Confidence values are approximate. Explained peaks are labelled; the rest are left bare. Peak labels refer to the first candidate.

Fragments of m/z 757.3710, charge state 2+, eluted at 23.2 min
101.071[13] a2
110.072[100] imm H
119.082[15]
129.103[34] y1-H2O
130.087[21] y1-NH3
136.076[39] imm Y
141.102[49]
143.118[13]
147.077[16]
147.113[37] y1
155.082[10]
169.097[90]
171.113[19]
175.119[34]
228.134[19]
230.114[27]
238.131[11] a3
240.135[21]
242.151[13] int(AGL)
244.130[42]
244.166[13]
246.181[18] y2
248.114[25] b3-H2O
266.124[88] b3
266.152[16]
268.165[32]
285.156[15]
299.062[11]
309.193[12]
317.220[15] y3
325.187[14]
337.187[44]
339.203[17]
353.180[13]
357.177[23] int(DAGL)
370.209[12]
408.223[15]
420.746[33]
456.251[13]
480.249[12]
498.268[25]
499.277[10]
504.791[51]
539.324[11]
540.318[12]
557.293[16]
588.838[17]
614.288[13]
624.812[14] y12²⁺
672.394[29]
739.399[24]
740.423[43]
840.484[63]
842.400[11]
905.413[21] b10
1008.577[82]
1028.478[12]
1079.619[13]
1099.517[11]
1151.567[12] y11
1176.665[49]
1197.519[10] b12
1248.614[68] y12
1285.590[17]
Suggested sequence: AGHPGEDAGLYEAVK, probability 90%
Mass error: +4.3 ppm; Share of listed intensity explained: 33%; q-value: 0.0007; Precursor neutral mass: 1512.727 Da; Specificity: one end was not made by the enzyme; Residues the ladder does not order: A1-H3, G5-L10, Y11-E12

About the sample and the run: Peptides were produced with trypsin as the protease. Tandem mass spectra were obtained on Q Exactive.